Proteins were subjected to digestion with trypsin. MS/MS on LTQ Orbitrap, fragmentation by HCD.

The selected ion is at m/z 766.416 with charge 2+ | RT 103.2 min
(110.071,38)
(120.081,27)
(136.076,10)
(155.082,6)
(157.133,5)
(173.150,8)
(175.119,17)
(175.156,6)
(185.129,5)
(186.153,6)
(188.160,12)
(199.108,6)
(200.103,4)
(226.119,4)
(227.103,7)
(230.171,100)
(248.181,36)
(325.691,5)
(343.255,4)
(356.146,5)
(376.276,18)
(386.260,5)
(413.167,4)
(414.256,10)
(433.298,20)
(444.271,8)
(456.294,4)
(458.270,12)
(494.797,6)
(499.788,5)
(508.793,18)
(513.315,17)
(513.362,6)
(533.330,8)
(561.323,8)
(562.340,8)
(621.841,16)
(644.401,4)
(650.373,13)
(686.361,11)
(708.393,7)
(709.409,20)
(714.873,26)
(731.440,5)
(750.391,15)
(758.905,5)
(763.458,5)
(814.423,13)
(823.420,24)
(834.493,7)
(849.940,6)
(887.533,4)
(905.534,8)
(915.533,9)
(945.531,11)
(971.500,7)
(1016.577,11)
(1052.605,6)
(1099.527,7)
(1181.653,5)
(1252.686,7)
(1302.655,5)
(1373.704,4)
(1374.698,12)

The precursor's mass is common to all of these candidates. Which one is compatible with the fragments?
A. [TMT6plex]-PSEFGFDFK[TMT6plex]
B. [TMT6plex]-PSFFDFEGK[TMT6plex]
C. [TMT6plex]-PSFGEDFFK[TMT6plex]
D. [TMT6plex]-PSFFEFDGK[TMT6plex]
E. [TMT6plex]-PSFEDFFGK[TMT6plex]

Answer: B

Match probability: 99%
Peak annotations: imm. F 120.081, whole tag 230.171, y1 376.276, a2 386.260, b2 414.256, y2 433.298, a3 533.330, b3 561.323, y3 562.340, b4 708.393, y4 709.409, b5 823.420, y6 971.500, b7 1099.527